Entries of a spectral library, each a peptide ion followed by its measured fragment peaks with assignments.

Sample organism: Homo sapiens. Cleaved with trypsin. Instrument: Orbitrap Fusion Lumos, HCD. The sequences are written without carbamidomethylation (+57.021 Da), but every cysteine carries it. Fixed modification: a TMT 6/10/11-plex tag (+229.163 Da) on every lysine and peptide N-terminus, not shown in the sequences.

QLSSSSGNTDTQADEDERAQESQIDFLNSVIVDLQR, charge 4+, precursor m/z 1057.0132
- 743.441 <100%> <y6>
- 1043.584 <85%> <y9>
- 178.324 <52%>
- 929.537 <48%> <y8>
- 416.262 <48%> <y3>
- 630.356 <42%> <y5>
- 842.506 <37%> <y7>
- 1461.651 <36%> <b25++>
- 531.289 <35%> <y4>
- 120.080 <34%> <imm(F)>
- 1240.054 <31%> <b21++>
- 1206.577 <29%> <b10>
- 1175.538 <27%> <b20++>
- 990.502 <26%> <b8>
- 1347.599 <25%> <b23++>
- 175.119 <23%> <y1>
- 1156.667 <23%> <y10>
- 1026.560 <22%> <y9-NH3>
- 1418.753 <22%> <y12>
- 819.437 <19%> <b6>
- 546.281 <19%>
- 358.229 <18%> <b1>
- 1283.568 <18%> <b22++>
- 654.317 <18%>
- 1091.556 <17%> <b9>
- 732.403 <17%> <b5>
- 230.170 <17%> <whole tag>
- 558.345 <17%> <b3>
- 471.313 <16%> <b2>
- 1111.510 <15%> <b19++>
- 876.457 <15%> <b7>
- 1303.707 <15%>
- 1075.984 <14%> <b18++>
- 753.865 <14%>
- 651.840 <14%>
- 1108.580 <14%>
- 216.098 <13%> <internal NT>
- 822.373 <13%>
- 1274.573 <12%> <b22-H2O++>
- 921.442 <12%>
- 376.195 <11%>
- 1410.658 <11%>
- 1453.155 <11%> <b25-NH3++>
- 709.298 <10%>
- 645.386 <10%>
- 1304.728 <10%>
- 1097.511 <10%>
- 242.150 <10%> <internal QI>
- 202.082 <10%> <internal NS>
- 1208.581 <10%>
- 303.177 <10%> <y2>
- 595.286 <9%>
- 645.808 <9%>
- 263.101 <9%> <internal DF>
- 1025.571 <9%> <y9-H2O>
- 1338.591 <9%> <b23-H2O++>
- 1184.638 <8%>
- 1231.558 <8%>
- 301.150 <8%> <internal TQA>
- 233.164 <8%>
- 136.075 <8%>
- 1302.624 <8%>
- 1395.664 <8%> <y24++>
- 1416.591 <7%>
Conf.: 99%

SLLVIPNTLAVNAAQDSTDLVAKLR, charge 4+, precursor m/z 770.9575
- 755.522 <100%> <b5>
- 642.439 <73%> <b4>
- 865.983 <34%> <y14++>
- 543.370 <32%> <b3>
- 773.443 <29%> <y12++>
- 951.035 <26%> <y16++>
- 313.151 <25%> <internal PNT>
- 915.515 <23%> <y15++>
- 295.140 <21%> <internal PNT-H2O>
- 616.383 <18%> <y9++>
- 212.103 <18%> <internal PN>
- 808.961 <18%> <y13++>
- 713.476 <14%>
- 464.829 <13%> <y6++>
- 737.923 <11%> <y11++>
- 534.337 <10%>
- 285.156 <9%> <internal AVN>
- 1037.651 <8%>
- 430.288 <8%> <b2>
- 857.467 <8%> <y14-NH3++>
- 928.649 <7%> <y6>
- 673.896 <7%> <y10++>
- 716.496 <6%> <y4>
- 1136.722 <6%>
- 1346.778 <6%> <y10>
- 230.170 <6%> <whole tag>
- 966.619 <6%> <b7>
- 178.319 <6%>
- 729.411 <6%> <y11-NH3++>
- 426.237 <5%> <internal IPNT>
- 1231.752 <5%> <y9>
- 293.092 <5%>
- 483.814 <5%>
- 1043.674 <4%> <y7>
- 1049.641 <4%>
- 1007.569 <4%> <y17++>
- 907.006 <4%> <y15-NH3++>
- 795.391 <4%>
- 942.529 <4%> <y16-NH3++>
- 871.969 <4%>
- 175.119 <4%> <y1>
- 497.272 <4%> <internal PNTLA>
- 641.445 <4%>
- 1474.825 <4%> <y11>
- 943.016 <4%>
- 525.333 <4%>
- 1163.651 <4%> <y20++>
- 1058.608 <4%>
- 380.230 <4%>
- 178.339 <4%>
- 815.567 <3%> <y5>
- 871.466 <3%>
- 356.194 <3%> <internal AVNA>
- 408.225 <3%>
- 1067.662 <3%> <b8>
- 727.527 <3%> <a5>
- 1144.720 <3%> <y8>
- 921.501 <3%>
- 254.149 <3%>
- 768.466 <3%>
- 754.519 <3%>
- 1249.795 <3%>
- 515.376 <3%> <a3>
- 581.873 <3%>
Conf.: 99%

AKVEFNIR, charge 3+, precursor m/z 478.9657
- 639.883 <100%>
- 639.382 <96%>
- 574.347 <94%> <b6++>
- 443.792 <65%> <b4++>
- 175.119 <46%> <y1>
- 517.326 <37%> <b5++>
- 230.170 <25%> <whole tag>
- 560.349 <25%>
- 1120.625 <23%>
- 603.364 <22%>
- 549.314 <21%> <y4>
- 1122.626 <21%>
- 638.882 <20%>
- 630.879 <19%>
- 1124.644 <17%>
- 503.330 <16%>
- 429.795 <13%>
- 329.737 <12%> <b2++>
- 1126.639 <12%>
- 379.271 <11%> <b3++>
- 567.845 <11%> <y7++>
- 120.081 <11%> <imm(F)>
- 777.424 <10%> <y6>
- 158.092 <10%> <y1-NH3>
- 678.356 <10%> <y5>
- 365.273 <9%>
- 616.892 <8%>
- 178.336 <7%>
- 315.740 <7%>
- 525.841 <6%>
- 301.209 <6%> <b1>
- 288.203 <6%> <y2>
- 1118.626 <6%>
- 385.220 <5%> <y3-NH3>
- 551.838 <5%>
- 271.177 <5%> <y2-NH3>
- 630.375 <5%>
- 443.291 <5%>
- 1104.619 <5%>
- 992.564 <5%>
- 990.558 <5%>
- 1103.614 <4%>
- 573.849 <4%>
- 538.840 <4%>
- 731.463 <4%>
- 178.316 <4%>
- 1107.619 <4%>
- 1147.693 <4%> <b6>
- 654.886 <4%>
- 273.212 <4%> <a1>
- 472.963 <3%> <precursor-H2O+++>
- 729.450 <3%>
- 1049.577 <3%>
- 156.113 <3%>
- 262.120 <3%> <internal FN>
- 1050.595 <3%>
- 1048.588 <3%>
- 1106.642 <3%>
- 886.576 <3%> <b4>
- 116.071 <3%>
- 402.244 <3%> <y3>
- 200.139 <3%>
- 732.449 <3%>
- 574.241 <3%>
Conf.: 99%

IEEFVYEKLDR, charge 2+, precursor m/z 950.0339
- 230.170 <100%> <whole tag>
- 941.525 <83%> <precursor-NH3++>
- 862.977 <65%> <b10++>
- 175.118 <56%> <y1>
- 920.019 <38%>
- 941.032 <35%> <precursor-H2O++>
- 871.982 <28%>
- 1556.810 <28%> <y10>
- 472.297 <27%> <b2>
- 178.330 <27%>
- 343.254 <27%> <b1>
- 601.339 <26%> <b3>
- 315.259 <25%> <a1>
- 1724.945 <20%> <b10>
- 1298.726 <19%> <y8>
- 748.408 <19%> <b4>
- 847.474 <17%> <b5>
- 760.487 <17%> <y4>
- 1427.767 <17%> <y9>
- 1151.663 <16%> <y7>
- 1052.588 <16%> <y6>
- 1742.921 <15%>
- 1139.585 <14%> <b7>
- 871.491 <14%>
- 1741.944 <13%>
- 376.276 <13%>
- 1010.542 <12%> <b6>
- 929.024 <11%>
- 1743.948 <11%>
- 473.328 <11%>
- 1669.905 <10%>
- 748.920 <10%> <b8++>
- 175.155 <9%>
- 136.075 <8%> <imm(Y)>
- 771.976 <7%>
- 895.534 <7%>
- 120.081 <7%> <imm(F)>
- 805.462 <7%> <b9++>
- 573.347 <7%> <a3>
- 1569.831 <7%>
- 303.177 <7%>
- 1496.807 <6%>
- 896.499 <6%>
- 835.450 <6%>
- 932.515 <6%>
- 1142.651 <6%>
- 1726.922 <6%>
- 878.473 <6%>
- 1567.865 <6%>
- 173.148 <6%>
- 836.474 <5%>
- 1740.985 <5%>
- 444.302 <5%> <a2>
- 834.991 <5%>
- 1409.771 <5%> <y9-H2O>
- 1538.796 <5%> <y10-H2O>
- 156.122 <5%>
- 158.092 <5%> <y1-NH3>
- 720.401 <5%>
- 1098.630 <5%>
- 889.537 <5%> <y5>
- 110.071 <5%>
- 229.166 <5%>
- 714.389 <5%> <y9++>
Conf.: 99%